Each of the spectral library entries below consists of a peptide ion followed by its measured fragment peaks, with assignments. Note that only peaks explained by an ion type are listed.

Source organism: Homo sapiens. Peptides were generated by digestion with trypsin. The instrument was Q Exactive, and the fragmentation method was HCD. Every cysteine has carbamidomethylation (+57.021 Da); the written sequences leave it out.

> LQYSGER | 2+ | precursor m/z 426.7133
136.075 = 2.8 imm Y;
175.118 = 13.7 y1;
225.123 = 12.0 b2-NH3;
242.150 = 18.9 b2;
251.102 = 3.8 int(YS);
361.168 = 12.3 y6-H2O²⁺;
448.214 = 15.2 y4;
611.278 = 100.0 y5;
722.307 = 20.7 y6-NH3;
739.336 = 13.0 y6
Reliability: high

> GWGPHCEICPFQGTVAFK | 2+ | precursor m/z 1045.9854
130.086 = 19.4 y1-NH3;
147.112 = 41.7 y1;
235.119 = 16.3 int(PH);
276.171 = 16.2 y2-H2O;
292.141 = 17.7 int(GPH);
294.180 = 75.8 y2;
301.129 = 7.9 b3;
365.217 = 83.6 y3;
373.187 = 30.0 int(PFQ);
464.288 = 36.1 y4;
507.248 = 15.2 a5;
535.241 = 40.0 b5;
565.334 = 8.5 y5;
622.352 = 56.4 y6;
695.270 = 40.0 b6;
735.316 = 19.3 b12²⁺;
750.417 = 19.4 y7;
763.822 = 23.4 b13²⁺;
805.333 = 29.3 b14-H2O²⁺;
824.313 = 36.1 b7;
847.400 = 17.8 y14²⁺;
847.898 = 22.5 y14²⁺ iso1;
855.357 = 15.0 b15-NH3²⁺;
895.925 = 26.7 y15²⁺;
896.423 = 39.0 y15²⁺ iso1;
899.394 = 12.7 b16²⁺;
909.408 = 15.5 a8;
924.435 = 49.0 y16²⁺;
924.932 = 72.0 y16²⁺ iso1;
937.396 = 58.8 b8;
994.536 = 75.2 y9;
1036.980 = 18.1 precursor-H2O²⁺;
1037.478 = 29.2 precursor-NH3²⁺;
1097.426 = 100.0 b9;
1154.564 = 47.5 y10;
1155.563 = 51.5 y10 iso1;
1267.648 = 29.9 y11;
1341.558 = 43.8 b11;
1469.607 = 26.0 b12;
1556.730 = 43.0 y13;
1610.663 = 8.0 b14-NH3;
1627.660 = 8.5 b14;
1693.788 = 8.1 y14;
1726.752 = 18.5 b15;
1727.766 = 25.1 b15 iso1;
1797.783 = 18.1 b16;
1798.772 = 22.6 b16 iso1
Reliability: high

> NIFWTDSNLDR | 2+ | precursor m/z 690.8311
159.091 = 6.0 imm W;
175.119 = 17.6 y1;
200.139 = 100.0 a2;
228.134 = 38.8 b2;
290.146 = 2.2 y2;
306.160 = 8.7 int(FW-CO);
334.155 = 9.3 int(FW);
357.191 = 2.3 b3-H2O;
358.176 = 2.7 b3-NH3;
375.202 = 22.5 b3;
403.230 = 1.4 y3;
494.729 = 1.2 y8-H2O²⁺;
517.273 = 2.6 y4;
561.283 = 1.2 b4;
604.305 = 28.1 y5;
719.333 = 15.6 y6;
802.369 = 2.2 y7-H2O;
820.379 = 57.8 y7;
988.452 = 3.4 y8-H2O;
989.440 = 3.3 y8-NH3;
1006.459 = 60.0 y8;
1135.527 = 2.6 y9-H2O;
1153.527 = 73.2 y9
Reliability: high

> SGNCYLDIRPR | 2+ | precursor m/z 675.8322
133.043 = 3.7 imm C(cam);
136.075 = 3.3 imm Y;
145.060 = 2.7 b2;
175.118 = 7.0 y1;
255.144 = 3.6 y2-NH3;
259.103 = 7.5 b3;
270.192 = 2.1 int(IR);
272.171 = 27.8 y2;
275.081 = 4.1 int(NC);
296.105 = 3.1 int(CY-CO);
324.100 = 3.6 int(CY);
391.137 = 3.2 a4;
411.245 = 8.7 y3-NH3;
419.133 = 12.9 b4;
428.272 = 4.7 y3;
466.768 = 2.5 y7²⁺;
523.346 = 3.4 y4-H2O;
524.329 = 15.5 y4-NH3;
541.356 = 100.0 y4;
546.784 = 8.1 y8²⁺;
552.215 = 5.3 int(CYLD);
554.206 = 4.1 a5;
565.174 = 6.1 b5-NH3;
582.197 = 7.1 b5;
595.292 = 2.5 y9-NH3²⁺;
603.804 = 6.8 y9²⁺;
632.319 = 4.4 y10²⁺;
639.357 = 14.5 y5-NH3;
656.385 = 10.9 y5;
666.826 = 6.5 precursor-H2O²⁺;
667.321 = 21.0 precursor-NH3²⁺;
678.256 = 3.7 b6-NH3;
695.279 = 4.8 b6;
752.441 = 14.2 y6-NH3;
769.466 = 9.0 y6;
792.295 = 2.9 b7-H2O;
793.284 = 5.3 b7-NH3;
810.308 = 20.2 b7;
915.506 = 11.1 y7-NH3;
932.534 = 6.5 y7;
1051.497 = 2.1 a9;
1075.536 = 6.4 y8-NH3;
1079.492 = 10.2 b9;
1092.561 = 2.4 y8
Reliability: high

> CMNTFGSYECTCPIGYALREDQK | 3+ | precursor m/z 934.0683
133.043 = 35.8 a1;
136.076 = 10.4 imm Y;
147.112 = 7.1 y1;
216.098 = 15.7 int(NT);
257.160 = 26.0 y2-H2O;
258.144 = 40.6 y2-NH3;
264.083 = 68.3 a2;
275.171 = 56.1 y2;
292.078 = 62.1 b2;
390.195 = 6.6 y3;
406.120 = 49.3 b3;
489.157 = 26.8 b4-H2O;
490.144 = 11.2 b4-NH3;
507.167 = 28.2 b4;
540.277 = 14.4 y9²⁺;
636.228 = 12.9 b5-H2O;
645.345 = 24.6 y11²⁺;
654.237 = 6.2 b5;
675.341 = 13.4 y5;
725.362 = 9.5 y12²⁺;
775.885 = 7.2 y13²⁺;
788.425 = 11.7 y6;
855.900 = 22.0 y14²⁺;
859.461 = 28.0 y7;
911.423 = 6.2 y15-H2O²⁺;
920.420 = 19.3 y15²⁺;
928.395 = 9.1 precursor-NH3³⁺;
1001.953 = 22.7 y16²⁺;
1022.525 = 12.4 y8;
1045.473 = 24.2 y17²⁺;
1064.976 = 8.8 y18-H2O²⁺;
1073.981 = 100.0 y18²⁺;
1079.547 = 59.0 y9;
1139.008 = 6.8 y19-NH3²⁺;
1147.513 = 57.1 y19²⁺;
1192.632 = 8.1 y10;
1198.042 = 31.2 y20²⁺;
1246.553 = 23.9 y21-NH3²⁺;
1255.066 = 42.0 y21²⁺;
1289.685 = 78.1 y11;
1449.717 = 22.6 y12;
1550.763 = 15.4 y13;
1710.790 = 13.7 y14;
1839.837 = 6.6 y15
Reliability: high

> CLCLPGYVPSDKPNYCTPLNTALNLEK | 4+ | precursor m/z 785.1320
133.042 = 10.4 a1;
136.075 = 100.0 imm Y;
147.111 = 4.4 y1;
183.148 = 15.1 int(LP-CO);
211.144 = 4.8 int(LP);
212.102 = 4.0 int(PN);
244.127 = 4.9 int(DK);
246.125 = 26.8 a2;
274.121 = 24.6 b2;
300.118 = 9.0 int(PSD);
318.142 = 22.5 int(PGY);
417.211 = 10.7 int(PGYV);
428.212 = 30.0 int(PSDK);
434.149 = 60.7 b3;
503.278 = 19.4 y4;
519.240 = 4.0 a4;
547.236 = 42.1 b4;
547.809 = 4.6 y10-H2O²⁺;
556.816 = 37.7 y10²⁺;
607.341 = 5.4 y11²⁺;
616.363 = 18.3 y5;
687.397 = 19.8 y6;
701.309 = 58.3 b6;
788.452 = 15.1 y7;
836.377 = 14.9 a7;
846.354 = 4.3 b7-H2O;
864.367 = 70.1 b7;
885.467 = 4.4 y8-NH3;
902.491 = 51.7 y8;
935.446 = 4.8 a8;
963.430 = 25.4 b8;
1015.572 = 14.8 y9;
1039.517 = 5.8 y18²⁺;
1079.036 = 17.1 y19-H2O²⁺;
1088.037 = 75.0 y19²⁺;
1095.601 = 10.7 y10-NH3;
1112.626 = 63.1 y10;
1213.679 = 11.8 y11;
1373.710 = 11.9 y12;
1747.851 = 20.5 y15
Reliability: high